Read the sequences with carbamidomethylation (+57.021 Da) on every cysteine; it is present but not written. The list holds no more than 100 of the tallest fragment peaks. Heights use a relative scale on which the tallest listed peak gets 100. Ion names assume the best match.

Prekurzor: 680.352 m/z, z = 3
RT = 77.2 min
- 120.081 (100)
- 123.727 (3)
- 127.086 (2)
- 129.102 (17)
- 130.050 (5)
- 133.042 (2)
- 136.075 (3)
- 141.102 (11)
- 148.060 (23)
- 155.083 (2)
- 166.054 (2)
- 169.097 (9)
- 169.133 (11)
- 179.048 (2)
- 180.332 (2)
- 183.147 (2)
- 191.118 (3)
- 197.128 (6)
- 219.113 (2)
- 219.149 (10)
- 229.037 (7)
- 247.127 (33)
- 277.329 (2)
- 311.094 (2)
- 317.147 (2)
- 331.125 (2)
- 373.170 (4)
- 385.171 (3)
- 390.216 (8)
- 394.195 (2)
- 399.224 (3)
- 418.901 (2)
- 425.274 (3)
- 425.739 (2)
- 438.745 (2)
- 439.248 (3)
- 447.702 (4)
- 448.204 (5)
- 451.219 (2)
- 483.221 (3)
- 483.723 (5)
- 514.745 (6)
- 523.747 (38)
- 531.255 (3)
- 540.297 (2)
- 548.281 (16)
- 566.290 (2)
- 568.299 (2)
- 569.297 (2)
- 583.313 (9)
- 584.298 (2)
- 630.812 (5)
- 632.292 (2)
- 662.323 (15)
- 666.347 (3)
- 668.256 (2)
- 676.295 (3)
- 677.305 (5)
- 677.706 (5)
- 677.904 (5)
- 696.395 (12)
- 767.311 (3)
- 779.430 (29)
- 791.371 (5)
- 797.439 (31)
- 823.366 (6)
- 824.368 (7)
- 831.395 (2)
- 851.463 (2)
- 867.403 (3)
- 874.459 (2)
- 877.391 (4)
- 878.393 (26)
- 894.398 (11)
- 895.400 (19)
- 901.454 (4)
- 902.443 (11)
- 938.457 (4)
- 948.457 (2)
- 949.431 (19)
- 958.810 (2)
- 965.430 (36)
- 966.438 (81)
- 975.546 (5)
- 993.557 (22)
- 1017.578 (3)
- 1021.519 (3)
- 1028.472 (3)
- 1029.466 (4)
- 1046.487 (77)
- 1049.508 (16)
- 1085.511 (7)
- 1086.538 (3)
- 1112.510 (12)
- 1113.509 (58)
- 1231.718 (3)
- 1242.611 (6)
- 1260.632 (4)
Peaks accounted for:
ion	m/z
F immonium	120.081
y9	1046.487
y9 2+	523.747
b7	797.439
b7-H2O	779.430
y7	878.393
y1	148.060
b9	993.557
y8	949.431
y4	548.281
y5	662.323
b6	696.395
internal PV-CO	169.133
internal PA-CO	141.102
internal PA	169.097
b5	583.313
b7-H2O 2+	390.216
y11	1242.611
y9-H2O 2+	514.745
internal PV	197.128
y6	791.371
b9-H2O	975.546
y1-H2O	130.050
y9-NH3	1029.466
b3	373.170
b7 2+	399.224
internal PASE	385.171
internal PLLT	425.274
y4-NH3	531.255
y9-H2O	1028.472
b8-H2O 2+	438.745
internal SEN	331.125
b5-NH3	566.290
Likeliest peptide: KEDPLLTPVPASENPFRE
Conf.: confident, 99%
PTMs: none
Share of listed intensity explained: 53%
Cleavages seen: 11 of 17
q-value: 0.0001
Precursor neutral mass: 2038.034 Da
Order not shown by the fragments: K1-D3, P4-L5, P8-V9, P15-R17
Likely also present: KAVM[Oxidation]DDFAAFVE, 2+, precursor 679.82. Ions: y2 247.127, y3 394.195, b6 676.295, b7 823.366, b8 894.398, b10 1112.510

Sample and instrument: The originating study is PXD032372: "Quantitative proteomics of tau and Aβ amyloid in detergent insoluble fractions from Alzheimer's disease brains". Organism of origin: Homo sapiens. Peptides were generated by digestion with Lys-N. Spectra from Orbitrap Eclipse, fragmentation method HCD.